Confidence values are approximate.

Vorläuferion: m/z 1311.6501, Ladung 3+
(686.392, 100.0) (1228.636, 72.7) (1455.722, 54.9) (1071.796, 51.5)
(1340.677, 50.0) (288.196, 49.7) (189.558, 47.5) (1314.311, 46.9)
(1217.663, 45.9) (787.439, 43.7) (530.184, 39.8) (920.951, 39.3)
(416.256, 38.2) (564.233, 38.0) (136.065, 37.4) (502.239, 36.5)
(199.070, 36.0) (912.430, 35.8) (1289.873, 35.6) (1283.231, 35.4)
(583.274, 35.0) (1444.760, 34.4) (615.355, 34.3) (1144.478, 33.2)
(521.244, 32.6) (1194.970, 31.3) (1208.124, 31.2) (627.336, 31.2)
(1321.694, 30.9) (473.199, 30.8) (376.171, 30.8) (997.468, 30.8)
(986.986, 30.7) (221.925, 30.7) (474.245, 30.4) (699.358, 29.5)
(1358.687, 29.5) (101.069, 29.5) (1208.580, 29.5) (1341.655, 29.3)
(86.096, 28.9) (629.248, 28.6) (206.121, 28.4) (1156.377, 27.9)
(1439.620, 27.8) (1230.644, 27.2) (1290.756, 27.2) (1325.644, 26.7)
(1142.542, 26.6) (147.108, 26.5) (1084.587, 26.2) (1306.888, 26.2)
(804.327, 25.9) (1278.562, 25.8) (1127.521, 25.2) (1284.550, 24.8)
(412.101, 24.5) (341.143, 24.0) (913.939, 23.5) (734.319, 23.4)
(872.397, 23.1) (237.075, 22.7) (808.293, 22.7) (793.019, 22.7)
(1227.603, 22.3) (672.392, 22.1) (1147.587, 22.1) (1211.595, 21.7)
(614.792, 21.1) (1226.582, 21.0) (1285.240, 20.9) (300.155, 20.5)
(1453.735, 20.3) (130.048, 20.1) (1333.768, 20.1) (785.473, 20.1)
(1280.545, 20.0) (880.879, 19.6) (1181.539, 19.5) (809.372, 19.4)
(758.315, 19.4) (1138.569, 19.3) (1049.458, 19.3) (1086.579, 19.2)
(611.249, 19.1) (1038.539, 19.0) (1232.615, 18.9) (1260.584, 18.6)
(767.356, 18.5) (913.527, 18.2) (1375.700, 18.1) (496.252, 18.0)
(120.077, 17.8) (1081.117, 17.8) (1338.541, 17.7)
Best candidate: EALEEGELQQVLDSVQGFYDVLLEGSGNQVAAQQLR, 90%
Modifications: none
Precursor mass error: -3.9 ppm
Bonds covered: 10 of 35
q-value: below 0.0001
Protein match: Transcriptional regulator, GntR family (PP_3649, Q88GR9)
Location: 128-163
Ion assignments:
m/z 86.096: imm(L/I)
m/z 416.256: y3
m/z 615.355: y5
m/z 686.392: y6
m/z 758.315: b7
m/z 785.473: y7
m/z 913.527: y8
m/z 1084.587: y10
m/z 1127.521: b10
m/z 1138.569: y21-NH3^2
m/z 1208.580: b11-H2O
m/z 1211.595: y12-NH3
m/z 1226.582: b11
m/z 1228.636: y12
m/z 1340.677: y13-NH3
m/z 1453.735: y14-NH3

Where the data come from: The origin of the sample is Pseudomonas putida KT2440. Recorded for this sample: strain: KT2440; material: cell pellet; time: 10 hours. The sample was digested using trypsin. Source instrument: 6550 iFunnel Q-TOF LC/MS.